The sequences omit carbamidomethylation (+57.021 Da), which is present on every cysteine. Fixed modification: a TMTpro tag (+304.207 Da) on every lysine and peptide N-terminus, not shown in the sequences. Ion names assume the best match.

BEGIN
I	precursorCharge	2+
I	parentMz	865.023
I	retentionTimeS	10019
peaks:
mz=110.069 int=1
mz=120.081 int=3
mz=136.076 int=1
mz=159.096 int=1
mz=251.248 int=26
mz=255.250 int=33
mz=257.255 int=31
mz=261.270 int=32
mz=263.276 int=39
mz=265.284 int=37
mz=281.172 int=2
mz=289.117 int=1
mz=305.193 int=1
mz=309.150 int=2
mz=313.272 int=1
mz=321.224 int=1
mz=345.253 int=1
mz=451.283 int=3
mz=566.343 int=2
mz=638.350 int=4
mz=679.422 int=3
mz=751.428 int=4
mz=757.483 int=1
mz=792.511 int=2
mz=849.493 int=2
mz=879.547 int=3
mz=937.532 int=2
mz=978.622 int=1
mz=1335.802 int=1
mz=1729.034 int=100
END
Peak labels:
566.343	y2 +DK
679.422	y3 +L
792.511	y4 +I
879.547	y5 +S
978.622	y6 +V
638.350	b3 +FAD
751.428	b4 +I
937.532	b6 +VS
1729.034	precursor
120.081	Imm-F
ID: FADIVSILDK, probability 90%
Molecular formula: C68[13C]14H135N13[15N]4O22
Backbone bonds with an ion: 6 of 9
Precursor neutral mass: 1728.031 Da
Residues whose order the peaks leave open: F1-D3, D9-K10

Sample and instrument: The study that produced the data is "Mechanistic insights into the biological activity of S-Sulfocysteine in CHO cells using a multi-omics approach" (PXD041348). Origin (species): Cricetulus griseus. The sample: run type: fraction series; strain: CHO-K1 GS; material: cells; extract: tryptic peptides, high pH reversed-phase fraction; fraction: fraction 4. Proteolysis: trypsin. Run on timsTOF Pro.